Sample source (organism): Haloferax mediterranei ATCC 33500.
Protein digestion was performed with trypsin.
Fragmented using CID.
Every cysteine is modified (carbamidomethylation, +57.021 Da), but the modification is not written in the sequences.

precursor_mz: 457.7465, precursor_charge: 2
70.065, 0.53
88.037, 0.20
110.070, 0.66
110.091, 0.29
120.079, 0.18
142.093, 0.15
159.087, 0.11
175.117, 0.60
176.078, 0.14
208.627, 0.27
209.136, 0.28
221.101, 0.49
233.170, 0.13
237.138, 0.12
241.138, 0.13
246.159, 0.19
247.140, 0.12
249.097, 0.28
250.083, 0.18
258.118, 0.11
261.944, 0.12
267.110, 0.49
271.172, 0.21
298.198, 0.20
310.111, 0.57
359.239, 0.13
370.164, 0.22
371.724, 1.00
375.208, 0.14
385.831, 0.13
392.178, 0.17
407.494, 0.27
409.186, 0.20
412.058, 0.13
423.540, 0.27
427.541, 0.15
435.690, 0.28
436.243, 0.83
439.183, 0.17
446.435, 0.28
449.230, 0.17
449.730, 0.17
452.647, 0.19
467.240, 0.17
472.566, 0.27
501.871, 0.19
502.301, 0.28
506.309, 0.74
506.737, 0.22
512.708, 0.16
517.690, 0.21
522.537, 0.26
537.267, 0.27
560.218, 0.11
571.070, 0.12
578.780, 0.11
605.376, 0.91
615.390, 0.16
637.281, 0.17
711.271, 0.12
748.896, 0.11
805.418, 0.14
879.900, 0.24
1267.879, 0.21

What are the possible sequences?
[Carbamyl]-EHVFLAR - 0.90

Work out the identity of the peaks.
371.724 → y6++
605.376 → y5+
506.309 → y4+
110.070 → imm H
175.117 → y1+
310.111 → b2+
409.186 → b3+
246.159 → y2+
120.079 → imm F
449.730 → precursor-NH3++ isotope
449.230 → precursor-NH3++
359.239 → y3+